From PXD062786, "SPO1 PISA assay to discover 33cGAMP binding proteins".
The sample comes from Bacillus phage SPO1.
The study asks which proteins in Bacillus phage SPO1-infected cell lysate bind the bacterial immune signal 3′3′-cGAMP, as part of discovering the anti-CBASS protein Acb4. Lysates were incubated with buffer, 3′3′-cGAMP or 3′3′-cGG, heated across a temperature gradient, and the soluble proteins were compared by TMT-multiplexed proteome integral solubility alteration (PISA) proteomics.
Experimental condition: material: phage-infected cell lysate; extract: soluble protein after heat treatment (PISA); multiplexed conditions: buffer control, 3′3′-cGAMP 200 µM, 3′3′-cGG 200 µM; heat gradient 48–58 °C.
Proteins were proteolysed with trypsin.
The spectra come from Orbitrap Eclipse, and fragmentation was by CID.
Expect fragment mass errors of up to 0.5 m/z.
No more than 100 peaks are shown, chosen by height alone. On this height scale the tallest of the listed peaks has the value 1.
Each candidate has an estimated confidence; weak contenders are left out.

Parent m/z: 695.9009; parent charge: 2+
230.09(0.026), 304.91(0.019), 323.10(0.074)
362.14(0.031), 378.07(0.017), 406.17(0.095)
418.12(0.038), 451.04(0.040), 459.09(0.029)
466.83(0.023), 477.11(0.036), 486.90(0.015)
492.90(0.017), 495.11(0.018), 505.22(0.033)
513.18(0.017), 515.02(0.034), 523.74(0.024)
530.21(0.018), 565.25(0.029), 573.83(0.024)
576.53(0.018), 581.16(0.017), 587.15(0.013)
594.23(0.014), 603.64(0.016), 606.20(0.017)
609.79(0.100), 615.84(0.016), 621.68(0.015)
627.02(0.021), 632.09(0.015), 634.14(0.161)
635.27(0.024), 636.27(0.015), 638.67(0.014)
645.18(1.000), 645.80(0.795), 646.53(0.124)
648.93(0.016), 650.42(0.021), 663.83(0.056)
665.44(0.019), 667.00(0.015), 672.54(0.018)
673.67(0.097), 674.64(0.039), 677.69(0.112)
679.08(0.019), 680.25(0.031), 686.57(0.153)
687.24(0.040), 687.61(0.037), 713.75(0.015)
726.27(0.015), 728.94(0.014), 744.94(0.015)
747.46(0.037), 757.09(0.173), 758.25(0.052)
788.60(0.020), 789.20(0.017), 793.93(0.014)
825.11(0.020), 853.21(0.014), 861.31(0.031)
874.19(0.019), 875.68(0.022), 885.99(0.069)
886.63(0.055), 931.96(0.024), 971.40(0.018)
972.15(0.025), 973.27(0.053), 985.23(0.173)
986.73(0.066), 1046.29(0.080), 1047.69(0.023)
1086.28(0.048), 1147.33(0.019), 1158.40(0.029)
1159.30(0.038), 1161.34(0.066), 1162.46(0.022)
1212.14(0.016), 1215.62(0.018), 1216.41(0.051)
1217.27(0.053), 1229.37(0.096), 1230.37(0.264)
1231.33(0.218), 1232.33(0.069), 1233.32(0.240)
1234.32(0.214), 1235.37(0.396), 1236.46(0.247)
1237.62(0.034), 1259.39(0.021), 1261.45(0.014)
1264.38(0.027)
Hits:
  [TMTpro]-TVEINAGGIGR (prob. 0.99)
Modifications: a TMTpro tag on the N-terminus; Monoisotopic mass: 1389.7901 Da; Mass error: -2.0 ppm; Matched intensity: 17%; Cleavages seen: 8 of 10; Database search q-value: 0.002; Observed mass: 1389.787 Da; Cleavage: one end was not made by the enzyme
Peak labels:
406.17: b1
459.09: y5
477.11: a2
505.22: b2
627.02: y7-17
634.14: b3
635.27: b3 iso1
686.57: precursor-18^2
757.09: y8
758.25: y8 iso1
861.31: b5
972.15: b7-17
985.23: y10
1046.29: b8
1159.30: b9
1216.41: b10